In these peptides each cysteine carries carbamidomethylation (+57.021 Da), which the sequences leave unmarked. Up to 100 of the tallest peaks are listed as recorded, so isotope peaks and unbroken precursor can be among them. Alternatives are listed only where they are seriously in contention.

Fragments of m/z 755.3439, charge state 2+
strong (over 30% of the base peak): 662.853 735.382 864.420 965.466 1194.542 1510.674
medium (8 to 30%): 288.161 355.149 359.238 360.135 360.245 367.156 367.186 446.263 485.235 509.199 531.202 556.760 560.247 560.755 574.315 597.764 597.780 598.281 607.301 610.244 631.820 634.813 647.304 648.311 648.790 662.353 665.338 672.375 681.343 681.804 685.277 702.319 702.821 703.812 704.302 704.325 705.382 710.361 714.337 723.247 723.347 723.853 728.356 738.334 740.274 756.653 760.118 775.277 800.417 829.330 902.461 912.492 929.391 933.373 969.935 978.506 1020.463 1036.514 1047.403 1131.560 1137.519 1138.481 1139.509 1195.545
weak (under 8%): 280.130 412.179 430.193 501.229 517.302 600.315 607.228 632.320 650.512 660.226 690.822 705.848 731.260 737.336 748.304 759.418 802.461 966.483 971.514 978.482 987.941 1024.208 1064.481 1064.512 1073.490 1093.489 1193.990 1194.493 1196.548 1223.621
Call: ESVGGDTEAM(ox)ASALR
ID confidence: 0.99
Alternatives: none
Precursor error: -2.9 ppm
Bonds covered: 11 of 14
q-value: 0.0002
Source protein: Mannose-6-phosphate isomerase (Mpi, Q924M7)
Order taken from the database: A9-M10, A13-R15
Annotation:
359.24 → y3+
446.26 → y4+
517.30 → y5+
735.38 → y7+
864.42 → y8+
965.47 → y9+
1137.52 → y11+
1194.54 → y12+
597.78 → y12++
647.30 → y13++
690.82 → y14++
430.19 → b5+
560.25 → y11-H2O++
560.76 → y11-NH3++
412.18 → b5-H2O+
288.16 → a3+
723.35 → p-CH4SO++
598.28 → y12++ M+1
723.85 → p-CH4SO++ M+1
1195.55 → y12+ M+1
1196.55 → y12+ M+2

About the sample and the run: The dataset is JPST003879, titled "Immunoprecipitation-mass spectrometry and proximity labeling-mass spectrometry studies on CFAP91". The sample is from Mus musculus. Recorded for this sample: method: nanoLC-MS/MS, timsTOF Pro. Peptides were generated by digestion with trypsin.